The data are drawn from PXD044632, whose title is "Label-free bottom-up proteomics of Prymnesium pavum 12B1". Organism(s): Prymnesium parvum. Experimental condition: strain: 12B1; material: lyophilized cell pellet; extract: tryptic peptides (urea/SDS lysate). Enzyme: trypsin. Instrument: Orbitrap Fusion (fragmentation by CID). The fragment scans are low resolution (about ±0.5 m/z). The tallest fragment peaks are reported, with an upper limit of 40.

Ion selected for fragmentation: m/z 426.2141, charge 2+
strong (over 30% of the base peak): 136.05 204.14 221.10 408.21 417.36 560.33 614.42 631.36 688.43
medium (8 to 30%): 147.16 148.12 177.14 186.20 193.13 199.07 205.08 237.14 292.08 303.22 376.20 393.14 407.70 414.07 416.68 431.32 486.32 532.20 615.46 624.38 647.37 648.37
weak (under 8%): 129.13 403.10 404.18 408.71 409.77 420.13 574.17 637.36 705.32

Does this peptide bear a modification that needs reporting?
No, none.

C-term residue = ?
It is lysine (K).

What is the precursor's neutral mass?
The m/z less the proton mass (1.00728), all multiplied by 2, is 850.414 Da.

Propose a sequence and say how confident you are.
1. YGAEQVGK (0.99)

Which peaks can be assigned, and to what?
129.13 = y_1-H2O, 147.16 = y_1, 186.20 = y_2-H2O, 193.13 = a_2, 204.14 = y_2, 221.10 = b_2, 292.08 = b_3, 303.22 = y_3, 403.10 = b_4-H2O, 417.36 = precursor-H2O 2+, 431.32 = y_4, 532.20 = b_5-NH3, 560.33 = y_5, 631.36 = y_6, 648.37 = b_6, 688.43 = y_7, 705.32 = b_7

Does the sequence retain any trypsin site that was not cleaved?
No missed cleavages.

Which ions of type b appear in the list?
b2, b3, b6 and b7.

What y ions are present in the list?
y1, y2, y3, y4, y5, y6 and y7.